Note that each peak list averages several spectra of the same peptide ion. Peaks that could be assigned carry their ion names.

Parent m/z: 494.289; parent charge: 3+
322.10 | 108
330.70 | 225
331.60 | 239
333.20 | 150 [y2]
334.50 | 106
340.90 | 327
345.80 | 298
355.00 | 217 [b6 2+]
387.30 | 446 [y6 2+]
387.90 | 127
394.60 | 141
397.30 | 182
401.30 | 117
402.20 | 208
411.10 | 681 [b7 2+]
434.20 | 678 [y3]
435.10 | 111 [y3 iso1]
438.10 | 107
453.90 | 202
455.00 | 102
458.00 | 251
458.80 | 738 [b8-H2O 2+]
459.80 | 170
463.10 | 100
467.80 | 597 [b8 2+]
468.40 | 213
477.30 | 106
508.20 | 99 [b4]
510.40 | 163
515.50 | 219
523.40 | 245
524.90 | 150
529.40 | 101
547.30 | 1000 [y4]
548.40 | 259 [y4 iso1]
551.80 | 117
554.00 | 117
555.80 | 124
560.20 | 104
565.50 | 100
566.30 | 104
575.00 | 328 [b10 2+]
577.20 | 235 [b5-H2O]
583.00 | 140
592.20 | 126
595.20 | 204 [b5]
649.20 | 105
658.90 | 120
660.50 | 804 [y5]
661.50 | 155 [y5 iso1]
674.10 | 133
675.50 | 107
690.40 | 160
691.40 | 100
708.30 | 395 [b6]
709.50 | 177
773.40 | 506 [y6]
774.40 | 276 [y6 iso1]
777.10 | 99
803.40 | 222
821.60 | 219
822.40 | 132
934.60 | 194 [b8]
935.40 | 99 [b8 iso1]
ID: EHLQSILLLTWK
Match confidence: 0.99
Mods: none; Chemical formula: C70H113N17O18; Calculated mass: 1479.8449 Da; Share of listed intensity explained: 55%; Protein match: Nucleoporin nup184 (nup184, Q9P7M8); Residues the ladder does not order: E1-Q4, W11-K12

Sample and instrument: Material from Schizosaccharomyces pombe was analysed. Ion dissociation was performed by CID. Fragment tolerance: 0.5 m/z.